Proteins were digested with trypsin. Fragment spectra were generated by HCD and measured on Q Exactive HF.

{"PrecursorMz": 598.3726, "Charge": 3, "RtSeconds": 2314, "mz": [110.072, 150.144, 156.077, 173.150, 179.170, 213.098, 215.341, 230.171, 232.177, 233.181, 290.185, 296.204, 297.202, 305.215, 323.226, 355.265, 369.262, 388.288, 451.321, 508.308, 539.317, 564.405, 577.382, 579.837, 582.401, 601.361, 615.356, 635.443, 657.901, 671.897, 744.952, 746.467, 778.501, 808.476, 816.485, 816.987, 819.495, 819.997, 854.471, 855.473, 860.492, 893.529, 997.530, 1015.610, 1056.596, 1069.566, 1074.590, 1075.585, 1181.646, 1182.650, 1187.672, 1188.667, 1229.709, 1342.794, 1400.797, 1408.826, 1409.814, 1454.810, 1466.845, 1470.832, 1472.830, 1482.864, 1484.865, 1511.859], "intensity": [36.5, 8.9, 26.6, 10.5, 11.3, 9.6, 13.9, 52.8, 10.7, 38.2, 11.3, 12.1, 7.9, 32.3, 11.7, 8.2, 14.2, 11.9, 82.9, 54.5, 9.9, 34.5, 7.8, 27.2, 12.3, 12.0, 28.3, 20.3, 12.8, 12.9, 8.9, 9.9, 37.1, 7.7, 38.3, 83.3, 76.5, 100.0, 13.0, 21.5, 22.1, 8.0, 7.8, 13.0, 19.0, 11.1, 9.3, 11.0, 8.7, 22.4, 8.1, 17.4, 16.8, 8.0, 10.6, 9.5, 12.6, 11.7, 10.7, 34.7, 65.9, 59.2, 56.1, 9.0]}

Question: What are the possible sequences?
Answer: [+304.2071]-K[+304.2071]YDE[+14.0157]AIK[+304.2071]
Probability: 0.90

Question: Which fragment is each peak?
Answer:
m/z 305.22: whole tag
m/z 369.26: b1++
m/z 451.32: y1
m/z 508.31: b3++
m/z 564.41: y2
m/z 579.84: b4++
m/z 615.36: b5++
m/z 635.44: y3
m/z 671.90: b6++
m/z 778.50: y4
m/z 893.53: y5
m/z 1015.61: b3
m/z 1056.60: y6
m/z 1229.71: b5
m/z 1342.79: b6

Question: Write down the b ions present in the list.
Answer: b1, b3, b4, b5 and b6.